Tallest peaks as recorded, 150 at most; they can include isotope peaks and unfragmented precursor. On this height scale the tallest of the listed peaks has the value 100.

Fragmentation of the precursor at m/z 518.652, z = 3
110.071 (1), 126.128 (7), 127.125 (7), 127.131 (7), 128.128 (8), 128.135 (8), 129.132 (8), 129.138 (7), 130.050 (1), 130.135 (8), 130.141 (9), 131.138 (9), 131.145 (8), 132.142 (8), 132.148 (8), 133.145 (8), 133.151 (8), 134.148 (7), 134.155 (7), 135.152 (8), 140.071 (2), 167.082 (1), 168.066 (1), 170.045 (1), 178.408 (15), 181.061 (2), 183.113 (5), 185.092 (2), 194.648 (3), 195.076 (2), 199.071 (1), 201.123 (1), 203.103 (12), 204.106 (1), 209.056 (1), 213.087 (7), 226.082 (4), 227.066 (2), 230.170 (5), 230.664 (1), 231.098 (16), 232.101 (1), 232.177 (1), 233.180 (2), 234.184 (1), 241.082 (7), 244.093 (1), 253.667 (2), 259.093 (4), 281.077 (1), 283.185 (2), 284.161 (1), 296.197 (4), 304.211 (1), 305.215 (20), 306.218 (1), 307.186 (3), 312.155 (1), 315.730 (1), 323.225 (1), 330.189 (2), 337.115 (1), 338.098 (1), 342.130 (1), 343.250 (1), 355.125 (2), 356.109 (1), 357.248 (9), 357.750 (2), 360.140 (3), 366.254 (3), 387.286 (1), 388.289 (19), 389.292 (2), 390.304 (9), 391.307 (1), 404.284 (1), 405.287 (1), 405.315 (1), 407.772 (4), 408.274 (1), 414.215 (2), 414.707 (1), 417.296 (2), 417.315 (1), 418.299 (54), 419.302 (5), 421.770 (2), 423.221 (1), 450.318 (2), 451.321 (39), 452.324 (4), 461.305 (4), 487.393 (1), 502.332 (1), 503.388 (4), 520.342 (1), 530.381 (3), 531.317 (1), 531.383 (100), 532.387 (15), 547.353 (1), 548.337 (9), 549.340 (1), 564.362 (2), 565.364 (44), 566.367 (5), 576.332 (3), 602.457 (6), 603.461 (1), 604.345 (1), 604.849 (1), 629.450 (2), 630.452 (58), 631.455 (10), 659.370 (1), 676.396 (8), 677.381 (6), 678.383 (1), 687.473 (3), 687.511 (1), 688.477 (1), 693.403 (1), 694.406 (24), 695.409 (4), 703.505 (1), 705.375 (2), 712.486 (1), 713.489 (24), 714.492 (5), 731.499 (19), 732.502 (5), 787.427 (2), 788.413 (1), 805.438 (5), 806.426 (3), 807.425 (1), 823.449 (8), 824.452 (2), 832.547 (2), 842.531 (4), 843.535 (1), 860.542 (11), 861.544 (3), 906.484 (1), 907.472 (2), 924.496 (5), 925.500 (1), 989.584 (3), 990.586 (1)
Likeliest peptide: (+304.21)-VLLTEENK(+304.21), probability 95%
Chemical formula: C57[13C]14H122N12[15N]4O21 | Calculated monoisotopic mass: 1552.9322 Da | Explained intensity: 61% | Cleavages seen: 6 of 7 | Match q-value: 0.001 | From protein: Serine/threonine-protein kinase MRCK alpha (CDC42BPA, Q5VT25) | Residues: 770-777 | Taxon: Homo sapiens | Observed mass: 1552.934 Da | Order not shown by the fragments: none
Matched peaks:
630.452	b3
565.364	y2
451.321	y1
713.489	b4-H2O
694.406	y3
305.215	whole tag
731.499	b4
231.098	int(TE)
203.103	int(TE-CO)
860.542	b5
631.455	b3 isotope
130.141	reporter
548.337	y2-NH3
131.138	reporter
130.135	reporter
676.396	y3-H2O
129.132	reporter
128.135	reporter
823.449	y4
132.148	reporter
131.145	reporter
128.128	reporter
135.152	reporter
133.151	reporter
132.142	reporter
133.145	reporter
129.138	reporter
127.131	reporter
126.128	reporter
127.125	reporter
213.087	int(TE-H2O)
241.082	int(EE-H2O)
134.148	reporter
134.155	reporter
677.381	y3-NH3
602.457	a3
566.367	y2 isotope
714.492	b4-H2O isotope
924.496	y5
805.438	y4-H2O
732.502	b4 isotope
226.082	int(EN-H2O)
259.093	int(EE)
842.531	b5-H2O
695.409	y3 isotope
452.324	y1 isotope
861.544	b5 isotope
360.140	int(TEE)
989.584	b6
806.426	y4-NH3
283.185	y2++
824.452	y4 isotope
907.472	y5-NH3
832.547	a5
342.130	int(TEE-H2O)
703.505	a4
244.093	int(EN)
306.218	whole tag isotope
925.500	y5 isotope
843.535	b5-H2O isotope
678.383	y3-NH3 isotope
549.340	y2-NH3 isotope
906.484	y5-H2O
232.101	int(TE) isotope
547.353	y2-H2O
603.461	a3 isotope
404.284	b1
807.425	y4-NH3 isotope
204.106	int(TE-CO) isotope
990.586	b6 isotope

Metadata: organism=Homo sapiens. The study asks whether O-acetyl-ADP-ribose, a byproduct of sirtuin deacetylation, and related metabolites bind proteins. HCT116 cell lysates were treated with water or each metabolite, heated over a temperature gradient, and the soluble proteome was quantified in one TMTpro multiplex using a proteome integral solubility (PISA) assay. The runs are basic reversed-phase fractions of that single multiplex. Sample details: strain: HCT116; material: cell lysate; extract: soluble fraction after 48-58 °C heat gradient; multiplexed treatments: water control, O-acetyl-ADP-ribose, ADP-ribose, nicotinamide, NAD, AMP (1 mM each). Digest: trypsin. For these measurements the instrument was Orbitrap Fusion Lumos and fragmentation was done by HCD.